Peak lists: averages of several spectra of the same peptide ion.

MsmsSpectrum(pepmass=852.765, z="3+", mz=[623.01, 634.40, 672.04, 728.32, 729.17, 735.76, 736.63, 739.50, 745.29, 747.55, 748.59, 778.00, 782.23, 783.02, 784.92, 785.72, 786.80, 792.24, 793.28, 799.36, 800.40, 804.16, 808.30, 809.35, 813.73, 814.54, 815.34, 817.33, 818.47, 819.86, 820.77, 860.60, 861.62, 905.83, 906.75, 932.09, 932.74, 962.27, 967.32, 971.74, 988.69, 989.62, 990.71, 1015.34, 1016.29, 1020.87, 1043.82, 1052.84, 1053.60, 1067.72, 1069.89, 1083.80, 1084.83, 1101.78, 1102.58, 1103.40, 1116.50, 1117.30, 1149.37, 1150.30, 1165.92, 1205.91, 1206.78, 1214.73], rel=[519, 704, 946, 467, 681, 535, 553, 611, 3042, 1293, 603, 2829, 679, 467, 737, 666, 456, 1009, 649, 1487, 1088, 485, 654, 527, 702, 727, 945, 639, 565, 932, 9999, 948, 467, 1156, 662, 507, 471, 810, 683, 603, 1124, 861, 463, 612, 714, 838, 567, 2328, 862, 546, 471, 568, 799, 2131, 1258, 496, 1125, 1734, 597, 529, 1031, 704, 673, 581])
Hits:
* IIKGDS[Phospho]M[Oxidation]TREDLLQLLNEMLK (prob. 0.85)
* IIKGDSM[Oxidation]T[Phospho]REDLLQLLNEMLK (prob. 0.15)
Theoretical neutral mass: 2555.2740 Da
Intensity explained: 26%
Cleavages seen: 7 of 20
Ion assignments (top candidate): y5 = 634.40; y6 = 747.55; y7 = 860.60; y8 = 988.69; y10 = 1214.73; y19 2+ = 1165.92; y20 3+ = 815.34; b11 2+ = 672.04; b15 2+ = 905.83; b16 2+ = 962.27; y18-H3PO4 2+ = 1052.84; b11-H3PO4 2+ = 623.01; y9 or y18 2+ = 1101.78; y6 iso1 = 748.59; y7 iso1 = 861.62; y8 iso1 = 989.62

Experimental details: Material from Plasmodium falciparum was analysed. For these spectra the fragmentation method was CID. Low-resolution MS/MS; allow 0.5 m/z on fragment masses.